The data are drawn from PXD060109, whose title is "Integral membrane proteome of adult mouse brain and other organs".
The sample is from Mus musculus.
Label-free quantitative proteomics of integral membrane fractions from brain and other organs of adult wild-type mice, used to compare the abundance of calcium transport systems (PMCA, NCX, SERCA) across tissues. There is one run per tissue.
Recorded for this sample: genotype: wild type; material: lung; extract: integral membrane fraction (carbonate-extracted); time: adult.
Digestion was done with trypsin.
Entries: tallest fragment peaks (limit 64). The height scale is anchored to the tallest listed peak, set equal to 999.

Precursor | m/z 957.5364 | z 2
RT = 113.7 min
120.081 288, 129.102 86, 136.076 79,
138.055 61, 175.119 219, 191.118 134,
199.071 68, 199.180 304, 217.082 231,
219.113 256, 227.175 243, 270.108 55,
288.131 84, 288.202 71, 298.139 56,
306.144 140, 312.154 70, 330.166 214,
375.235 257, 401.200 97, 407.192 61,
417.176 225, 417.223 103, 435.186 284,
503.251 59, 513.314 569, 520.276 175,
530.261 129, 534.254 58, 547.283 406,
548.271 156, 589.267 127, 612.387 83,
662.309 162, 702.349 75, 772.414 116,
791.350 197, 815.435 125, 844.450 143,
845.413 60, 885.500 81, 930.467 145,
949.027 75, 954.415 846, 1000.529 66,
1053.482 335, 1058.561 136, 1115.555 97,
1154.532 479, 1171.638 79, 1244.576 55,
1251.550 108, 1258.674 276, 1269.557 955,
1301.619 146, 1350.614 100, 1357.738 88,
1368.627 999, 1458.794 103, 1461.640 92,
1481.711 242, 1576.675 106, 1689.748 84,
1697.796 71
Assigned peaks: 175.119 y1, 199.180 a2, 227.175 b2, 417.223 y3, 589.267 y5, 702.349 y6, 815.435 y7, 844.450 y16 2+, 930.467 y8, 949.027 parent-NH3 2+, 1058.561 y9, 1171.638 y10, 1258.674 y11, 1357.738 y12, 1458.794 y13
Putative peptide: LIGTATVSLKDLIGDQNR (confidence 99%)
Modified residues: none | Elemental formula: C82H144N24O28 | Calculated monoisotopic mass: 1913.0582 Da | Backbone bonds with an ion: 12 of 17 | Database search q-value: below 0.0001 | Protein match: Myoferlin (Myof, Q69ZN7) | Precursor neutral mass: 1913.058 Da | Residues the ladder does not order: G3-A5, G14-D15, Q16-N17
Further peaks fit a co-eluting peptide: IILDC[Carbamidomethyl]GEDDLC[Carbamidomethyl]VPQLR/2 at m/z 958.47, with 288.202 y2, 513.314 y4, 772.414 y6, 885.500 y7, 1000.529 y8, 1115.555 y9, 1301.619 y11, 1461.640 y12, 1576.675 y13, 1689.748 y14